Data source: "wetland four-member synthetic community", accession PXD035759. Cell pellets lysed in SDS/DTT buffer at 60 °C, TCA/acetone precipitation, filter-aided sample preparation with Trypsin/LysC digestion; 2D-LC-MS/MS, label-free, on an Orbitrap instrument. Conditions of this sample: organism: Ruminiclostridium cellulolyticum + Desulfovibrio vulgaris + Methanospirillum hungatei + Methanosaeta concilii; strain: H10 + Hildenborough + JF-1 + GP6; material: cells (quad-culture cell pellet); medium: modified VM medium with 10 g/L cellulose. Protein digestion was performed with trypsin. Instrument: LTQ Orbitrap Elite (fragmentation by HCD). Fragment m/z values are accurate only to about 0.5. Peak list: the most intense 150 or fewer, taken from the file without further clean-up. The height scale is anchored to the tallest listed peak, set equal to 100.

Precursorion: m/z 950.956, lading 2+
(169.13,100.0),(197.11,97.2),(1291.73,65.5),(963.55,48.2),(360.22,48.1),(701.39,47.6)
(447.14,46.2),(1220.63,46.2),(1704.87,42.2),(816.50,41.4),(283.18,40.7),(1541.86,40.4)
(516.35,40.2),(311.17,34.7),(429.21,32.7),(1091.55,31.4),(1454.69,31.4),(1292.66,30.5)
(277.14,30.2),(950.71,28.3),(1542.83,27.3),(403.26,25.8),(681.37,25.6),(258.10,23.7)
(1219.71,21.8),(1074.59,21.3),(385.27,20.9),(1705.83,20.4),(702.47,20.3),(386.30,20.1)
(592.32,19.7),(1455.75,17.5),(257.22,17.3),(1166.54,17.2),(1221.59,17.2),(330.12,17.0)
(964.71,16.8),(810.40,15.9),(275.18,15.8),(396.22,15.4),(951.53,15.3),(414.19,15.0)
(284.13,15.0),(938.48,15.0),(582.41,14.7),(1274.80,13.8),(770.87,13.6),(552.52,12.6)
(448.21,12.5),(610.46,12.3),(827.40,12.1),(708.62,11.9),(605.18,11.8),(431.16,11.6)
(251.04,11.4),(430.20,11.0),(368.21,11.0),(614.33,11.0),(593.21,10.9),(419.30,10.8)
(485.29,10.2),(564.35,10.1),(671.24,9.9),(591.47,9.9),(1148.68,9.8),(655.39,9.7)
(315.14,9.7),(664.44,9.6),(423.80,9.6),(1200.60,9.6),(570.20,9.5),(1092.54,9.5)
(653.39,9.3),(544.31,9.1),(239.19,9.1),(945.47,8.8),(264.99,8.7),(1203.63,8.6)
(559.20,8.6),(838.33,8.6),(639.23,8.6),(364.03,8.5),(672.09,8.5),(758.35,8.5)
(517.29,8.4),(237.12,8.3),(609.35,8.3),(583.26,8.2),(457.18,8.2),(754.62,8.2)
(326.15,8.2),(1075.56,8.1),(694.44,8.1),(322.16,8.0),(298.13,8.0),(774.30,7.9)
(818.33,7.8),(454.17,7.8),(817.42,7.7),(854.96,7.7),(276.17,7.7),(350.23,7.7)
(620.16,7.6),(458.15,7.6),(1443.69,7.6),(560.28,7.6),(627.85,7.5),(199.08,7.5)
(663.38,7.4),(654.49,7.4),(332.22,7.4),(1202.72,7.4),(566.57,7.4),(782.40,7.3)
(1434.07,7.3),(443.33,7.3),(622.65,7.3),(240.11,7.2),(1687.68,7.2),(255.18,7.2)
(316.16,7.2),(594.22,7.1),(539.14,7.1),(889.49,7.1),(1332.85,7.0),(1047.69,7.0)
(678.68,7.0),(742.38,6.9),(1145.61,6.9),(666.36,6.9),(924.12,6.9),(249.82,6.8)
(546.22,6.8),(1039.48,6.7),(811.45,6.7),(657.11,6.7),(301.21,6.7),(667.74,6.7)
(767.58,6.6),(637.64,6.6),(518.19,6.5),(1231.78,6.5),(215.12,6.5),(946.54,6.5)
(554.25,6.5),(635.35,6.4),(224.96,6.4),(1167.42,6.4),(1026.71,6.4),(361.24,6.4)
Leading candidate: PVYSYAEQFDGQLQQK (firm)
Elemental formula: C86H125N21O28; Calculated monoisotopic mass: 1899.9003 Da; Intensity explained: 55%; Bonds covered: 12 of 15; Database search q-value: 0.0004; Protein: Putative phage major capsid protein (Ccel_3291, B8I124); Species: Ruminiclostridium cellulolyticum; Order not fixed by the main ion series: P1-V2, G11-Q12, Q15-K16
Matched peaks:
a2: 169.13
b2: 197.11
y2-H2O: 257.22
y2: 275.18
a3: 332.22
b3: 360.22
b3 M+1: 361.24
y3-H2O: 385.27
y3: 403.26
a4: 419.30
b4-H2O: 429.21
b4-H2O M+1: 430.20
b4: 447.14
b4 M+1: 448.21
y4: 516.35
y4 M+1: 517.29
a5: 582.41
b5-H2O: 592.32
b5: 610.46
a6: 653.39
b6-H2O: 663.38
b6: 681.37
y6: 701.39
y6 M+1: 702.47
a7: 782.40
b7: 810.40
b7 M+1: 811.45
y7: 816.50
y7 M+1: 817.42
b8: 938.48
y8-H2O: 945.47
y8: 963.55
y8 M+1: 964.71
y9-NH3: 1074.59
y9-NH3 M+1: 1075.56
y9: 1091.55
y9 M+1: 1092.54
b10: 1200.60
y10-H2O: 1202.72
y10-NH3: 1203.63
y10: 1220.63
y10 M+1: 1221.59
y11: 1291.73
y11 M+1: 1292.66
y12: 1454.69
y12 M+1: 1455.75
y13: 1541.86
y13 M+1: 1542.83
y14: 1704.87
y14 M+1: 1705.83